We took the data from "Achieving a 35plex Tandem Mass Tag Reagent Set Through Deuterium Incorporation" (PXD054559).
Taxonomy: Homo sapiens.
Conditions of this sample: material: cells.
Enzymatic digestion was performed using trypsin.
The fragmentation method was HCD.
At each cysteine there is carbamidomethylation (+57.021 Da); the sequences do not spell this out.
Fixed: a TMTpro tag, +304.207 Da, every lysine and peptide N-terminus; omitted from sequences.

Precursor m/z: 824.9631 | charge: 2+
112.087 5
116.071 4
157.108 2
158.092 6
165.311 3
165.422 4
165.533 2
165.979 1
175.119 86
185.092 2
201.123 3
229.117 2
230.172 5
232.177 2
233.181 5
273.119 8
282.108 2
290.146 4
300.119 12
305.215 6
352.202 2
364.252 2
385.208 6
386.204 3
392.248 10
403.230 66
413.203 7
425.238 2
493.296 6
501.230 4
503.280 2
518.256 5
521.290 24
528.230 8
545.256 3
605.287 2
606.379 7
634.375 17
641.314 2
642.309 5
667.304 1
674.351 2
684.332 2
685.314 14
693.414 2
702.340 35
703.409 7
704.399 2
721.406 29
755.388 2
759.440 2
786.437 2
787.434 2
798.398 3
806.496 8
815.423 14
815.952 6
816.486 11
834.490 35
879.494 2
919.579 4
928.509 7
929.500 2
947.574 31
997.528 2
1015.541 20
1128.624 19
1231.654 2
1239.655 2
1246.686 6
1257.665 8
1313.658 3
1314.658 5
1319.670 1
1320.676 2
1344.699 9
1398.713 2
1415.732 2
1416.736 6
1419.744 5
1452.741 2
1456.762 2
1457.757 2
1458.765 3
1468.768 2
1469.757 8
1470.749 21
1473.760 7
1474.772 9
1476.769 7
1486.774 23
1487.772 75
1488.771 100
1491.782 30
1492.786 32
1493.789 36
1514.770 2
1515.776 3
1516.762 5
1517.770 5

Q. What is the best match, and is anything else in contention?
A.
#1 SEISLLPSDIDR: very strong, 99%

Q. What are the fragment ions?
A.
  112.087 Imm-R-NH3
  157.108 y1-H2O
  158.092 y1-NH3
  175.119 y1
  185.092 internal-PS
  201.123 internal-IS
  229.117 internal-DI
  273.119 y2-NH3
  282.108 internal-PSD-H2O
  290.146 y2
  300.119 internal-PSD
  305.215 tag ion
  364.252 a1
  386.204 y3-NH3
  392.248 b1
  403.230 y3
  413.203 internal-LPSD
  493.296 a2
  501.230 y4-NH3
  503.280 b2-H2O
  518.256 y4
  521.290 b2
  528.230 internal-PSDID
  605.287 y5
  606.379 a3
  634.375 b3
  684.332 y6-H2O
  685.314 y6-NH3
  693.414 a4
  702.340 y6
  721.406 b4
  798.398 y7-NH3
  806.496 a5
  815.423 y7
  815.952 precursor-H2O++
  816.486 b5-H2O
  834.490 b5
  919.579 a6
  928.509 y8
  947.574 b6
  997.528 y9-H2O
  1015.541 y9
  1128.624 y10
  1239.655 y11-H2O
  1246.686 b9
  1257.665 y11